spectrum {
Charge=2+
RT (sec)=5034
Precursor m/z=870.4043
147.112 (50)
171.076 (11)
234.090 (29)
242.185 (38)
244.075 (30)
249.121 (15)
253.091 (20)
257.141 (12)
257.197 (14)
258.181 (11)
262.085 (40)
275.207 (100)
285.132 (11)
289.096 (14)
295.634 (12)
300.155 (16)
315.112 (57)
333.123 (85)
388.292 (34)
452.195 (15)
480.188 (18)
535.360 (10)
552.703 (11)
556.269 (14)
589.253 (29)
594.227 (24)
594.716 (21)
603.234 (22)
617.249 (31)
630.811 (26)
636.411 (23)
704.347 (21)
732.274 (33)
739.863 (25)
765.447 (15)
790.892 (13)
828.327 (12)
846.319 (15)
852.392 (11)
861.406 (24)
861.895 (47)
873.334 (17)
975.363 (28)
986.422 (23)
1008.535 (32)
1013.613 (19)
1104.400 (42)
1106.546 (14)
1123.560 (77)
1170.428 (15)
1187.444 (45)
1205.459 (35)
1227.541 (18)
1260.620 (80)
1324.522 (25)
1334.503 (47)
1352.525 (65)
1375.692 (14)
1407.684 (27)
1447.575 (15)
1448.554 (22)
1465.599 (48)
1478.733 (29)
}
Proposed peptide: C[+57.0215]TAFHDNEETFLKK
Match confidence: confident, 99%
Other possibilities: none in contention
Formula: C76H114N20O25S
Explained intensity: 88%
Protein: Albumin (ALB, P02768)
Species: Homo sapiens
Precursor neutral mass: 1738.794 Da
Termini: one end was not made by the enzyme
Stretches of unproven order: C1-T2
Assignments:
275.207 y2
333.123 b3
1260.620 y10
1123.560 y9
1352.525 b11
315.112 b3-H2O
147.112 y1
1465.599 b12
861.895 precursor-NH3²⁺
1334.503 b11-H2O
1187.444 b10-H2O
1104.400 b9
262.085 b2
242.185 internal LK
1205.459 b10
388.292 y3
732.274 b6
1008.535 y8
617.249 b5
244.075 b2-H2O
589.253 a5
234.090 a2
1478.733 y12
975.363 b8
1407.684 y11
630.811 y10²⁺
1324.522 a11
739.863 y12²⁺
594.227 b10-H2O²⁺
861.406 precursor-H2O²⁺
636.411 y5
603.234 b10²⁺
1448.554 b12-NH3
594.716 b10-NH3²⁺
704.347 y11²⁺
253.091 internal HD
480.188 b4
846.319 b7
452.195 a4
765.447 y6
1447.575 b12-H2O
249.121 internal TF
257.197 y2-H2O
1106.546 y9-NH3
257.141 internal FH-CO
258.181 y2-NH3
552.703 b9²⁺
285.132 internal FH
535.360 y4

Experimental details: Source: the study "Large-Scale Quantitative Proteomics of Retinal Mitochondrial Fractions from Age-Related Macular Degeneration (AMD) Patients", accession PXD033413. In terms of species, the sample is from Homo sapiens. Recorded for this sample: material: retinal pigment epithelium, organelle-enriched fraction; clinical group: early AMD (Minnesota Grading System stage 2). enzyme=trypsin. Acquisition was done on Orbitrap Fusion Lumos.